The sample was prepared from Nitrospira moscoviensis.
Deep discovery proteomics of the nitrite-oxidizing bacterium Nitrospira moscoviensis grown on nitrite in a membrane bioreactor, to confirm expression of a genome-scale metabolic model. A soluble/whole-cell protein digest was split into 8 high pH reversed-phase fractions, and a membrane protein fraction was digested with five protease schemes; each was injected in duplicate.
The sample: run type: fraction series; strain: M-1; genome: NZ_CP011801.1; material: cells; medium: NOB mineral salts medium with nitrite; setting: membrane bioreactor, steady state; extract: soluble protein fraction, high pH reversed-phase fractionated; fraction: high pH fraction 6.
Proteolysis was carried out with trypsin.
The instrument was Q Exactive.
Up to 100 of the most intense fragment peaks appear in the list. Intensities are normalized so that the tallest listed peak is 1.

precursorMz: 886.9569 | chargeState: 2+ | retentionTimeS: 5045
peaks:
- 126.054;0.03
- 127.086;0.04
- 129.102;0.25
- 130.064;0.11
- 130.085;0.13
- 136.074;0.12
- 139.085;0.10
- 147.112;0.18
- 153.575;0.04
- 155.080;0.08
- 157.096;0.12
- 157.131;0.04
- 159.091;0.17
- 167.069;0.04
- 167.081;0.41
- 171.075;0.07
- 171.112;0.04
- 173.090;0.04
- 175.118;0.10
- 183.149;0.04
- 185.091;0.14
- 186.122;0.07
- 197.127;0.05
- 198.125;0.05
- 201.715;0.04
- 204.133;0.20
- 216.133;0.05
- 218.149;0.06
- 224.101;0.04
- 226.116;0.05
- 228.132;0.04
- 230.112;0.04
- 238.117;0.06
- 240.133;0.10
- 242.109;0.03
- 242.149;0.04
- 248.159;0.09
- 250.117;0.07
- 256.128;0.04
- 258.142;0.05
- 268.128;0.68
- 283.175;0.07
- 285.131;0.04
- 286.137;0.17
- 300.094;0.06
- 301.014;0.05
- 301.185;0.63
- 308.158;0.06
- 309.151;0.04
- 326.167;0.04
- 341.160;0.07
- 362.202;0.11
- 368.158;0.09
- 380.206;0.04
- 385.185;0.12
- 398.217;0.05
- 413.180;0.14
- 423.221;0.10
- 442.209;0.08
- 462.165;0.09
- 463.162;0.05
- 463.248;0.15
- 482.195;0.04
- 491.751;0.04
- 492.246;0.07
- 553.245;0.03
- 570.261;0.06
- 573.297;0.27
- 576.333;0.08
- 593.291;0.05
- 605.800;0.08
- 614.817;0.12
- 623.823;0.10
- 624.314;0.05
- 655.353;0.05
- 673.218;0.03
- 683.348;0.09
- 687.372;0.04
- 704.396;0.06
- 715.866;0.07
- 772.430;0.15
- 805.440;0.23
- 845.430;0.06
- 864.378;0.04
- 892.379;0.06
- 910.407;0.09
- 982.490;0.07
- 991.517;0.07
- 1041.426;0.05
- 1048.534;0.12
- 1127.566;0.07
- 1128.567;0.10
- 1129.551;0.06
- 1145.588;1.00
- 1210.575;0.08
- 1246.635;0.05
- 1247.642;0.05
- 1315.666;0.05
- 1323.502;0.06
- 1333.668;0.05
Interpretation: QTIPSTPGWTQLTNTK
Posterior probability: 0.99
Competing matches: none found
Molecular formula: C78H125N21O26 | Protein match: Fibronectin type-III domain-containing protein (NITMOv2_3374, A0A0K2GFN6) | Taxon: Nitrospira moscoviensis | Observed mass: 1771.899 Da
Assignments: 129.102 y1-H2O, 130.085 y1-NH3, 147.112 y1, 159.091 imm. W, 230.112 b2, 238.117 TPG-H2O internal, 248.159 y2, 256.128 TPG internal, 268.128 PST-H2O internal, 286.137 PST internal, 326.167 b3-NH3, 341.160 PGW internal, 362.202 y3, 423.221 b4-NH3, 442.209 TPGW internal, 463.248 y4, 570.261 PGWTQ internal, 573.297 y10++, 576.333 y5, 614.817 y11-H2O++, 623.823 y11++, 683.348 PGWTQL internal, 687.372 y6-NH3, 704.396 y6, 715.866 y13++, 805.440 y7, 991.517 y8, 1048.534 y9, 1128.567 y10-NH3, 1145.588 y10, 1246.635 y11, 1247.642 y11 13C, 1315.666 y12-H2O, 1333.668 y12